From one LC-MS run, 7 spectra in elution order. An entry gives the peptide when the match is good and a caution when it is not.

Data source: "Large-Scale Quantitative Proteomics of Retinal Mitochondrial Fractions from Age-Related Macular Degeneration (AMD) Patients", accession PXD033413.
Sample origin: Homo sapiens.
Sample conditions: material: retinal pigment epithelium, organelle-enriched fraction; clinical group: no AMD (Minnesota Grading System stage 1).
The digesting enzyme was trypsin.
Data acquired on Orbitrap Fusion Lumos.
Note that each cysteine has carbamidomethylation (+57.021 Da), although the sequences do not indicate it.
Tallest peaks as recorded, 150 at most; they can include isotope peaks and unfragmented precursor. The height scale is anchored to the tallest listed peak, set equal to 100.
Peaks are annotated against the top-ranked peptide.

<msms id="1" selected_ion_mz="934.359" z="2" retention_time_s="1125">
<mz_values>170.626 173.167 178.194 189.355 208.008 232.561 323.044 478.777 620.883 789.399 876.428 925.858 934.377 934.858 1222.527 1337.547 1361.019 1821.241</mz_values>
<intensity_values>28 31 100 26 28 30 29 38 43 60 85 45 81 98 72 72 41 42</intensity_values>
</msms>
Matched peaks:
m/z 789.40: y7
m/z 876.43: y8
m/z 1222.53: y11
m/z 1337.55: y12
m/z 925.86: prec-NH3^2+
Rank 1: DNGDEDGCESGPHDVHK
How sure: fairly confident, 90%
Elemental formula: C72H106N24O33S

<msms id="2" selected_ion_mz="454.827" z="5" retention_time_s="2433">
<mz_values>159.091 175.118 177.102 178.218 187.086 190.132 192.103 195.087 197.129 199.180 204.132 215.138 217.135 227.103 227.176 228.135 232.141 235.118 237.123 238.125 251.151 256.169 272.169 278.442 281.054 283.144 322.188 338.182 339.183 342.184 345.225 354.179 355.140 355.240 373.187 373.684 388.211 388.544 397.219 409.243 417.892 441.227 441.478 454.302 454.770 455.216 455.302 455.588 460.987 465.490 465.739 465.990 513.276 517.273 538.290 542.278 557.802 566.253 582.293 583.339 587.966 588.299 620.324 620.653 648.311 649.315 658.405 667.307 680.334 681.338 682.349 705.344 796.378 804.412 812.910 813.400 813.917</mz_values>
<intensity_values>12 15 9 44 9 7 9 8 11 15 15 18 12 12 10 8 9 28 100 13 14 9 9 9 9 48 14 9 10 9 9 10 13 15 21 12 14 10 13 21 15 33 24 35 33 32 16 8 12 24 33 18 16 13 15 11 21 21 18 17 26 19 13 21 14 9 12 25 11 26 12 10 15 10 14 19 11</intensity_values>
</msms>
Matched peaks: no assignments
Rank 1: none found

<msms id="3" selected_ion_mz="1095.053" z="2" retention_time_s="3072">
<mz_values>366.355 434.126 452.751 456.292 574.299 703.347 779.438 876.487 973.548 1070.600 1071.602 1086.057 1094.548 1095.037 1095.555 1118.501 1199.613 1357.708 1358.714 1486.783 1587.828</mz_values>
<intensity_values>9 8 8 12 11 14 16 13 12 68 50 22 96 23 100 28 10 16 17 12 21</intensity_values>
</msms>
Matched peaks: no assignments
Rank 1: no reliable match
Some peaks fit a peptide that may have been co-isolated: YSTLHTQSAEPPPPPEPARI (2+), giving y4 456.29, y7 779.44, y9 973.55, y10 1070.60, y13 1357.71

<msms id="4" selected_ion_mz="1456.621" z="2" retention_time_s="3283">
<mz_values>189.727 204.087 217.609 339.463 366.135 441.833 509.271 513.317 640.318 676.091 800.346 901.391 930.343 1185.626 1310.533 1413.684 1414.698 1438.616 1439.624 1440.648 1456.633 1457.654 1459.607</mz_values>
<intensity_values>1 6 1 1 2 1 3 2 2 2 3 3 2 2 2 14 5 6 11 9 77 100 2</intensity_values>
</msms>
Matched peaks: no assignments
Rank 1: not identified

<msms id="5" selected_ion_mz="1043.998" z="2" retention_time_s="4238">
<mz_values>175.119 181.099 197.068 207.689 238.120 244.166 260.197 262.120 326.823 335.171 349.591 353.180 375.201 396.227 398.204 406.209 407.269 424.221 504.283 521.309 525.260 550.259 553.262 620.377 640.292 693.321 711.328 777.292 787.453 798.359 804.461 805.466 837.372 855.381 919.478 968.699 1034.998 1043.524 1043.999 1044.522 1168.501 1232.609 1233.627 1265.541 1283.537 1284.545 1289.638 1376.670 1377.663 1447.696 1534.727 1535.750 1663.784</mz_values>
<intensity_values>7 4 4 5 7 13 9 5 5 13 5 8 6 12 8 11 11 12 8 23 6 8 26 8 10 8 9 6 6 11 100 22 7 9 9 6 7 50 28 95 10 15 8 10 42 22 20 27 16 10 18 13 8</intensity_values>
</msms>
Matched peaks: no assignments
Rank 1: not identified

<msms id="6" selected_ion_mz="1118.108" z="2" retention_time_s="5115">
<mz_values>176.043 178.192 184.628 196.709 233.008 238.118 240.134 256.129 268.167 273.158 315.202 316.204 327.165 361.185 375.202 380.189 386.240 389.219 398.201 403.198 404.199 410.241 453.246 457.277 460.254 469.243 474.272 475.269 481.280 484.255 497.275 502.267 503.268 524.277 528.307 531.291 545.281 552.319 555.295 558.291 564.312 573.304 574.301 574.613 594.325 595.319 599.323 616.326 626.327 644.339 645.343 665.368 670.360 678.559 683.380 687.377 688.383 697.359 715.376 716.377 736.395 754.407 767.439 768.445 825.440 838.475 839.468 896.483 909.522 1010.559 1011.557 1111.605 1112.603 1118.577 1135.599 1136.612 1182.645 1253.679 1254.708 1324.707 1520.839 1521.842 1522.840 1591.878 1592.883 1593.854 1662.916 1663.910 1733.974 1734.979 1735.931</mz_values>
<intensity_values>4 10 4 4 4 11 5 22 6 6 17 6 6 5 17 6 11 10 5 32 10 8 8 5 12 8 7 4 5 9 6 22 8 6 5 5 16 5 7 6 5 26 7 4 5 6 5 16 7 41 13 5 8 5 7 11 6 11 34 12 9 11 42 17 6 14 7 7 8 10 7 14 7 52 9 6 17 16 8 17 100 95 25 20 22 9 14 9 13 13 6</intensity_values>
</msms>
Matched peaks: no assignments
Rank 1: no confident match

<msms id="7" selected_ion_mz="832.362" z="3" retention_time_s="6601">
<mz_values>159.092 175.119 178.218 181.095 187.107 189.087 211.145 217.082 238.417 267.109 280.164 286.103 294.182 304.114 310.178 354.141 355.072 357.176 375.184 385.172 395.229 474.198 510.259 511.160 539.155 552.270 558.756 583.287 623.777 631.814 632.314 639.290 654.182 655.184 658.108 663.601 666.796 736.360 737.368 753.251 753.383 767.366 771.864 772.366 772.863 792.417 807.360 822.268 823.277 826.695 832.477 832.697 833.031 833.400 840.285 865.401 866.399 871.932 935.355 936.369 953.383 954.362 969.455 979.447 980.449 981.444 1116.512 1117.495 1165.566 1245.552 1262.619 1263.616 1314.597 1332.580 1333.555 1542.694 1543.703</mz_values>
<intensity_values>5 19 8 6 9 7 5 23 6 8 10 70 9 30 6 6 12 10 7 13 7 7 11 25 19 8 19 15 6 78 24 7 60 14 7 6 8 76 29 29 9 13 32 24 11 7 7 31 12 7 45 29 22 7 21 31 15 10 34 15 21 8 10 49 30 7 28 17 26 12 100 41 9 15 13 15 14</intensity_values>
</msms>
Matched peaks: no assignments
Rank 1: unassigned